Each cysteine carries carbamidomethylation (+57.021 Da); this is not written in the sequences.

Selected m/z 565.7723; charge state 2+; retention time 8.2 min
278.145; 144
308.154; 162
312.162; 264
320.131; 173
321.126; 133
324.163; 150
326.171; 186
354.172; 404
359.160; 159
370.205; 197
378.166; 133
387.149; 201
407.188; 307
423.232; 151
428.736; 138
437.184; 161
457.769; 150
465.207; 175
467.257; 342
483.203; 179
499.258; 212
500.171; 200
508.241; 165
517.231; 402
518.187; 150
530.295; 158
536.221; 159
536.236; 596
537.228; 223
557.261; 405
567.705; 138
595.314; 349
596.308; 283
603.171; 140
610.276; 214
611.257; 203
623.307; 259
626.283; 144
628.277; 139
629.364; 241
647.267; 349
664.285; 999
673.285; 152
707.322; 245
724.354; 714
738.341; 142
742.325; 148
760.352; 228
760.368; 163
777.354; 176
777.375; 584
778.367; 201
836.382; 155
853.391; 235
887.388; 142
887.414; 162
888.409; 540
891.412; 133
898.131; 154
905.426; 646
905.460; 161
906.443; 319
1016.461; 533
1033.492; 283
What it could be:
* PQQLQEEMK: 0.99
Modifications: none; Mass error: -12.1 ppm; Cleavages seen: 7 of 8; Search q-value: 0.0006
Fragment annotation:
278.145 y2
354.172 b3
370.205 internal QQL
387.149 internal QEE
407.188 y3
467.257 b4
508.241 y8-H2O²⁺
518.187 internal QEEM
536.236 y4
557.261 p-NH3²⁺
595.314 b5
647.267 y5-NH3
664.285 y5
707.322 b6-NH3
724.354 b6
760.352 y6-NH3
777.375 y6
836.382 b7-NH3
853.391 b7
887.414 y7-H2O
888.409 y7-NH3
905.426 y7
1016.461 y8-NH3
1033.492 y8

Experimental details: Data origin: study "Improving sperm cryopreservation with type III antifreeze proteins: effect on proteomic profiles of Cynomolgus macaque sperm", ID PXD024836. Experimental condition: organism: Macaca fascicularis; material: sperm. Cleavage enzyme: trypsin. MS instrument: timsTOF Pro.